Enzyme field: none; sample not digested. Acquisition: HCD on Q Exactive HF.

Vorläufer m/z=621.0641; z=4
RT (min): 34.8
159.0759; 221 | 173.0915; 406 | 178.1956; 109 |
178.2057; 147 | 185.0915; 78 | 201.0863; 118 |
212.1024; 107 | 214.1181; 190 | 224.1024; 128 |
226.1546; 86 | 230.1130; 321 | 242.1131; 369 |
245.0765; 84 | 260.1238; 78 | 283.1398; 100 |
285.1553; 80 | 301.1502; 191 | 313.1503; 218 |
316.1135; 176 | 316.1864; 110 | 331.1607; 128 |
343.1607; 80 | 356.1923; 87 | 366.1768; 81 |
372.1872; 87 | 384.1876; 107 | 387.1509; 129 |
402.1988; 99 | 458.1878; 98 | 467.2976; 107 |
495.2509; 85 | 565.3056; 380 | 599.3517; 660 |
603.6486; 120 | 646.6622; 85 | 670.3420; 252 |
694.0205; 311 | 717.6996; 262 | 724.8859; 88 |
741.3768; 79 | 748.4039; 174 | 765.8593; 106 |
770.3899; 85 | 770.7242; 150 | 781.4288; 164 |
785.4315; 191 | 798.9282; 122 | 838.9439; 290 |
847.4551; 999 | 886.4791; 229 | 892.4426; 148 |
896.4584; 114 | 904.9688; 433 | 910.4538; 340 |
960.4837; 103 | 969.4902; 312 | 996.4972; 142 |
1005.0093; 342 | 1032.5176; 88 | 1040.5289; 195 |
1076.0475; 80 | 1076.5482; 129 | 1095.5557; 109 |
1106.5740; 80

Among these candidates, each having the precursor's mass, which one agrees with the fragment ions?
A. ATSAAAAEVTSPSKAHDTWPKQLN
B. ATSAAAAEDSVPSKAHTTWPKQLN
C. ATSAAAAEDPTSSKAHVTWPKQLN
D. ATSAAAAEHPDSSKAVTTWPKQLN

ATSAAAAEDPTSSKAHVTWPKQLN, labeled C. In terms of matched b and y ions, the counts are 19 for A, 21 for B, 23 for C and 19 for D.

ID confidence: firm
Fragment matches: SA internal = 159.0759 | b2+ = 173.0915 | AE internal = 201.0863 | SAA-H2O internal = 212.1024 | AAA internal = 214.1181 | PK internal = 226.1546 | SAA internal = 230.1130 | b3-H2O+ = 242.1131 | ED internal = 245.0765 | b3+ = 260.1238 | AAAA internal = 285.1553 | SAAA internal = 301.1502 | b4-H2O+ = 313.1503 | AED internal = 316.1135 | b4+ = 331.1607 | AAAE internal = 343.1607 | y3-H2O+ = 356.1923 | b5-H2O+ = 384.1876 | AAED internal = 387.1509 | b5+ = 402.1988 | PKQL internal = 467.2976 | y15+++ = 565.3056 | y5+ = 599.3517 | y16+++ = 603.6486 | y17+++ = 646.6622 | y18+++ = 670.3420 | y19+++ = 694.0205 | y20+++ = 717.6996 | y21+++ = 741.3768 | y13++ = 748.4039 | y22+++ = 770.3899 | y22+++ isotope = 770.7242 | y6+ = 785.4315 | y14++ = 798.9282 | y15-NH3++ = 838.9439 | y15++ = 847.4551 | y7+ = 886.4791 | y16-NH3++ = 896.4584 | y16++ = 904.9688 | y17-H2O++ = 960.4837 | y17++ = 969.4902 | y18-NH3++ = 996.4972 | y18++ = 1005.0093 | y19++ = 1040.5289 | y20++ = 1076.0475 | y20++ isotope = 1076.5482